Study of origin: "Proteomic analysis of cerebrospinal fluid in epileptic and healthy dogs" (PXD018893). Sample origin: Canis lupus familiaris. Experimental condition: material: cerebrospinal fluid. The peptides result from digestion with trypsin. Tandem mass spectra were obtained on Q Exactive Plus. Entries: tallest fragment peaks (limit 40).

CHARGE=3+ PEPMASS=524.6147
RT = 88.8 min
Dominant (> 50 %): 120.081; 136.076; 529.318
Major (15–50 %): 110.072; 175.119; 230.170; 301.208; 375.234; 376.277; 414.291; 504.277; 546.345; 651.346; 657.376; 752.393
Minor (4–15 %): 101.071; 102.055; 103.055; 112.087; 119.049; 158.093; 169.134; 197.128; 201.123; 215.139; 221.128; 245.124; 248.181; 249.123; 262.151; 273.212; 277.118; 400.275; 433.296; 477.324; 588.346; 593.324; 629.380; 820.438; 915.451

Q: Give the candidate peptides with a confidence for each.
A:
* [+229.1629]-AIDQYTFELSR, probability 99%

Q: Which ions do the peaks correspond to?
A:
- immonium Q, 101.071
- immonium E, 102.055
- immonium R-NH3, 112.087
- immonium F, 120.081
- immonium Y, 136.076
- y1-NH3, 158.093
- y1, 175.119
- int. LS, 201.123
- int. TF-CO, 221.128
- cleaved tag, 230.170
- y2-NH3, 245.124
- int. TF, 249.123
- y2, 262.151
- a1, 273.212
- int. FE, 277.118
- b1, 301.208
- y3, 375.234
- b2, 414.291
- y4, 504.277
- b3, 529.318
- a4, 629.380
- y5, 651.346
- b4, 657.376
- y6, 752.393
- b5, 820.438
- y7, 915.451

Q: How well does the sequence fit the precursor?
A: Using the theoretical m/z of 524.6137, one obtains an error of +1.8 ppm.